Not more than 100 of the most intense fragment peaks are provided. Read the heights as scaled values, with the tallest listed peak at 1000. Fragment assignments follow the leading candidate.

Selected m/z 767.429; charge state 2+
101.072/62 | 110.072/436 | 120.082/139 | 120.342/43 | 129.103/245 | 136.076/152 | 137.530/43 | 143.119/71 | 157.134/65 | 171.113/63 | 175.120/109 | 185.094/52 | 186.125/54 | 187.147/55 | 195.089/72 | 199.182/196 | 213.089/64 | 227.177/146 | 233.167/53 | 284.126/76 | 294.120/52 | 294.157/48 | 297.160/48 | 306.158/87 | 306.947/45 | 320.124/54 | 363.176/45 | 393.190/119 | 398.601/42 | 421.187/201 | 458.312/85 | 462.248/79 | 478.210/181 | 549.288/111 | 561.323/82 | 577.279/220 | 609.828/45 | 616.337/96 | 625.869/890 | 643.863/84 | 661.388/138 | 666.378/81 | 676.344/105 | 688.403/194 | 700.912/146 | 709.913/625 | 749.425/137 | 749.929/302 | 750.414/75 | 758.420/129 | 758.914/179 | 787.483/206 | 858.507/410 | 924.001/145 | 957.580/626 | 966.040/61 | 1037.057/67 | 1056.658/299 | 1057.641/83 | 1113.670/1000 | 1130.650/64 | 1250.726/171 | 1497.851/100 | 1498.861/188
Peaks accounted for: imm H 110.07; internal-VA-CO 143.12; internal-VA 171.11; y(1) 175.12; a(2) 185.09; internal-HG 195.09; internal-IL-CO 199.18; b(2) 213.09; internal-IL 227.18; b(3) 284.13; internal-HGV 294.16; internal-PAH 306.16; a(4) 393.19; b(4) 421.19; y(4) 458.31; internal-PAHGV 462.25; b(5) 478.21; internal-PAHGVV 561.32; b(6) 577.28; y(12)^2 625.87; y(13)^2 661.39; b(7) 676.34; y(6) 688.40; y(14)-H2O^2 700.91; y(14)^2 709.91; prec-H2O^2 758.42; prec-NH3^2 758.91; y(7) 787.48; y(8) 858.51; y(9) 957.58; y(10) 1056.66; y(11) 1113.67; y(12) 1250.73
Best hit: DPAHGVVAVTEGILR
Confidence: 0.99
Chemical formula: C67H112N20O21; Calculated mass: 1532.8311 Da; Explained intensity: 73%; Bond coverage: 11 of 14; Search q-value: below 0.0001; Precursor neutral mass: 1532.843 Da; Order taken from the database: T10-E11, G12-L14

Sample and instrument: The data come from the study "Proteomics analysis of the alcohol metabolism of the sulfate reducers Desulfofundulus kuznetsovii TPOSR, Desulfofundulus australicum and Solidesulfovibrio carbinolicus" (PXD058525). Label-free proteomics of sulfate-reducing bacteria grown on different alcohols as electron donors, with lactate as a non-alcohol control, to identify the alcohol dehydrogenases and aldehyde oxidoreductases used. Desulfofundulus kuznetsovii TPOSR was grown on methanol, ethanol, propanediols, butanol, pentanol and heptanol, with and without cobalt and vitamin B12. Desulfofundulus australicum and Solidesulfovibrio carbinolicus were grown on methanol, ethanol and lactate, in biological triplicates. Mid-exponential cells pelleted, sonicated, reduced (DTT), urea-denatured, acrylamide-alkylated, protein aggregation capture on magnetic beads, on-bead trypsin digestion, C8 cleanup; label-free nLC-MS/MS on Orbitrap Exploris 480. Experimental condition: material: cells; genotype: wild type; treatment: electron donor: methanol; dose: 20 mM; medium: sulfate basal medium with cobalt and vitamin B12; time: mid-exponential phase. The digestion used trypsin. Note that the data were acquired on Orbitrap Exploris 480 with HCD fragmentation.